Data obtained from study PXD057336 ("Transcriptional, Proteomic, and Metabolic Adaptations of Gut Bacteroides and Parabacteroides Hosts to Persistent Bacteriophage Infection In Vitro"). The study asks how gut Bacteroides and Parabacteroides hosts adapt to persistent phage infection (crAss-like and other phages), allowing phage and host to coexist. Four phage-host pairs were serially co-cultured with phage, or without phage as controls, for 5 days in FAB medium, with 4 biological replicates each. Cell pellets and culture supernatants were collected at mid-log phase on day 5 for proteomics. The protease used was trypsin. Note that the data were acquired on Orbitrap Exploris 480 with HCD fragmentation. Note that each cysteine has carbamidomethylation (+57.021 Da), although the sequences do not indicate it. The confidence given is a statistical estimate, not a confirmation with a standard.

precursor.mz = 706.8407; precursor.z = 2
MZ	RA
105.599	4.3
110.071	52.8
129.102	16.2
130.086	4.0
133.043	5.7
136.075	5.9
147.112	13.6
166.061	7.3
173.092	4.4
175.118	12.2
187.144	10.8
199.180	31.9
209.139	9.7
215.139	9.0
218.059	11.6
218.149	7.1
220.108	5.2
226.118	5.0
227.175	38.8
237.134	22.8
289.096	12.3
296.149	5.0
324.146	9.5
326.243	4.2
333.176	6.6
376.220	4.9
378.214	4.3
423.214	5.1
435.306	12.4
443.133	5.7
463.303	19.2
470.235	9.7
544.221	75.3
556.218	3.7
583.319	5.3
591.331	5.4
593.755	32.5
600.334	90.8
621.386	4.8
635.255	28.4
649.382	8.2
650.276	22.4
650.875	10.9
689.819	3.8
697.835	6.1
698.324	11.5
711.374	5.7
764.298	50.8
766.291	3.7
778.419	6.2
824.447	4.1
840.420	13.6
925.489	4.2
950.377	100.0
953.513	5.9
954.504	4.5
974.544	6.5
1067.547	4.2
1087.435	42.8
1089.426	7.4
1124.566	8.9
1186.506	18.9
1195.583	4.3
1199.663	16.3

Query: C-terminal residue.
Arginine [R].

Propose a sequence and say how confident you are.
LIVHWEGGCGER
ID confidence: high

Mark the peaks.
175.118  y1
635.255  y6
764.298  y7
950.377  y8
1087.435  y9
544.221  y9++
1186.506  y10
593.755  y10++
227.175  b2
326.243  b3
463.303  b4
649.382  b5
778.419  b6
199.180  a2
435.306  a4
621.386  a5
697.835  precursor-H2O++
698.324  precursor-NH3++
209.139  VH-CO internal
218.059  GC internal
237.134  VH internal
296.149  HW-CO internal
324.146  HW internal
423.214  VHW internal
110.071  imm. H
133.043  imm. C(cam)

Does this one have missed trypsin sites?
None.